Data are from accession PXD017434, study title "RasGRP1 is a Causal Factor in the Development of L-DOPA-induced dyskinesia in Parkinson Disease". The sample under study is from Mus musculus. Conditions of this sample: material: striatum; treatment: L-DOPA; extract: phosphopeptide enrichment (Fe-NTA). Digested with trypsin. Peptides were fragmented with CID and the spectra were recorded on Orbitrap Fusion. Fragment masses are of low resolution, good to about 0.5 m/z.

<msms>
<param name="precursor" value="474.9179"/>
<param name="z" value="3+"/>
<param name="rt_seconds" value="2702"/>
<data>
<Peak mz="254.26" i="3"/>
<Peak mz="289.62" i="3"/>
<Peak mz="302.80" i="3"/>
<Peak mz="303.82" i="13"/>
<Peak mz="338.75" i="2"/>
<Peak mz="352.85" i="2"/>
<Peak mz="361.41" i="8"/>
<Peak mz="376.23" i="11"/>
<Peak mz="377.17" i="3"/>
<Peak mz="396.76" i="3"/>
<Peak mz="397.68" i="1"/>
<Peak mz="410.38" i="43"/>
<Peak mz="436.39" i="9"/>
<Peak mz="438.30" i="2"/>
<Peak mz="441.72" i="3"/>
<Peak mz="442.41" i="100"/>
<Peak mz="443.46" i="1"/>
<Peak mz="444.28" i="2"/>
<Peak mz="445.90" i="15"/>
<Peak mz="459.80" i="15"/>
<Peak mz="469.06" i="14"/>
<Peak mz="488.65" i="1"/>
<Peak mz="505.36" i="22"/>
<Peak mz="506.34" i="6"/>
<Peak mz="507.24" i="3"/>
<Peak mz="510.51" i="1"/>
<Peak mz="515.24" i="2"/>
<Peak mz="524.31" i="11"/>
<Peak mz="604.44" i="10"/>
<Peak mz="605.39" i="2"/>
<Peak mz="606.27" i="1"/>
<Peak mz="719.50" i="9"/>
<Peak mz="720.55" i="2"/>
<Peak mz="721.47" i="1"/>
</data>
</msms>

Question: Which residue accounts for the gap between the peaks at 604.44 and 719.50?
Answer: The spacing comes out at 115.06. That corresponds to aspartate (D), residue mass 115.03.

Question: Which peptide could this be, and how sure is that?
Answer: {"[TMT6plex]-AHS[Phospho]VDVEK[TMT6plex]": "confident, 99%"}

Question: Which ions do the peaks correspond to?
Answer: 376.23 = y1 +K[TMT6plex] | 505.36 = y2 +E | 604.44 = y3 +V | 302.80 = y3++ | 719.50 = y4 +D | 438.30 = b2 +[TMT6plex]-AH | 459.80 = b6++ | 524.31 = b7++ +E | 254.26 = b3-H3PO4++ | 303.82 = b4-H3PO4++ | 721.47 = b5-H3PO4 | 361.41 = b5-H3PO4++ | 442.41 = parent-H3PO4+++ | 469.06 = parent-H2O+++ | 377.17 = y1 13C | 506.34 = y2 13C | 720.55 = y4 13C

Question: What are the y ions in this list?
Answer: y1, y2, y3 and y4.

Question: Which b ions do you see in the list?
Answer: b2, b6 and b7.